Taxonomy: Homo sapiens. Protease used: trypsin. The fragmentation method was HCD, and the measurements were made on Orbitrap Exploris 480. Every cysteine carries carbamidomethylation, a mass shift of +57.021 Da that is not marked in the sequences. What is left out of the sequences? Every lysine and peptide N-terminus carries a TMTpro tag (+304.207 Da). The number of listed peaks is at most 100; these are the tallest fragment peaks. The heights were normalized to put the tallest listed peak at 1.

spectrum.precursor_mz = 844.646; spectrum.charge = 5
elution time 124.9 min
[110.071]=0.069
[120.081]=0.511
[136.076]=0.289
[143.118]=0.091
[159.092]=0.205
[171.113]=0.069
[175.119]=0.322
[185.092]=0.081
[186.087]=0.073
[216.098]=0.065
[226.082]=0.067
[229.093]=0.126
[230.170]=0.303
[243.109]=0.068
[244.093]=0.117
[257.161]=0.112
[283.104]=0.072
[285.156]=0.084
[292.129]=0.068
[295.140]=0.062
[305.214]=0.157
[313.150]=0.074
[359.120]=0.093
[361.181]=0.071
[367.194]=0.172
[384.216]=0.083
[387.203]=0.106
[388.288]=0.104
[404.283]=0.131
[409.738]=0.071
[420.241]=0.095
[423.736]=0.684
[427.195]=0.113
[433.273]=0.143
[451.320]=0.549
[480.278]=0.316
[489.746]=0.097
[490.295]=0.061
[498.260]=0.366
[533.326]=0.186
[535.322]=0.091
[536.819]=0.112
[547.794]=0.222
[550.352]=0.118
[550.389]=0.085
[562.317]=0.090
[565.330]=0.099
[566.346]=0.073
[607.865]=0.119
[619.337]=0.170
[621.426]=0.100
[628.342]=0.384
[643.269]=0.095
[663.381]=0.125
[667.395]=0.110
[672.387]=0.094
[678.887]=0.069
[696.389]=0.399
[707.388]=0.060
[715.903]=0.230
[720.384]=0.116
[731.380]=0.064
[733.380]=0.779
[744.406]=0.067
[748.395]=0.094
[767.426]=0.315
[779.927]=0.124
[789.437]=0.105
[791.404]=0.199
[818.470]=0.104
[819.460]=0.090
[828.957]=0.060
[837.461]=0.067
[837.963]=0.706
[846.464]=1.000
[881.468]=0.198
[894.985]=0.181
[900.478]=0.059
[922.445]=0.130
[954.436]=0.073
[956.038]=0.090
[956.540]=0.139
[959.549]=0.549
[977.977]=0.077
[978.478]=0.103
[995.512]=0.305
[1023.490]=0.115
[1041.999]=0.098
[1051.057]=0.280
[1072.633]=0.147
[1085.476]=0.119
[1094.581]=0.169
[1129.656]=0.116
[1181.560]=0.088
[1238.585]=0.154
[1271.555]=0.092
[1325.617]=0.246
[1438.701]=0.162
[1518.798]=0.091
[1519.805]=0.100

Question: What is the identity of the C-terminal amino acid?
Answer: Lysine (K).

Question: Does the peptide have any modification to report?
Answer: Negative.

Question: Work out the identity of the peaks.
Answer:
ion	m/z
imm(F)	120.081
internal IGGG	285.156
internal GFS	292.129
internal PSQ-H2O	295.140
whole tag	305.214
internal PSQ	313.150
internal DQD	359.120
internal PSQN	427.195
b1	433.273
y1	451.320
b2	490.295
y4²⁺	550.352
y2	566.346
y5²⁺	607.865
b3	619.337
y6-H2O²⁺	663.381
y3	667.395
y6²⁺	672.387
y7-NH3²⁺	707.388
y7²⁺	715.903
b4	733.380
y8²⁺	789.437
a5	818.470
y9-H2O²⁺	828.957
y9²⁺	837.963
b5	846.464
y10²⁺	894.985
b6	959.549
y13²⁺	1051.057
b7	1072.633
b8	1129.656

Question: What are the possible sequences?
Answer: QGENLILGFSIGGGIDQDPSQNPFSEDKTDK
Confidence: confident
Competing matches: none close

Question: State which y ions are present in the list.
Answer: y1, y2, y3, y4, y5, y6, y7, y8, y9, y10 and y13.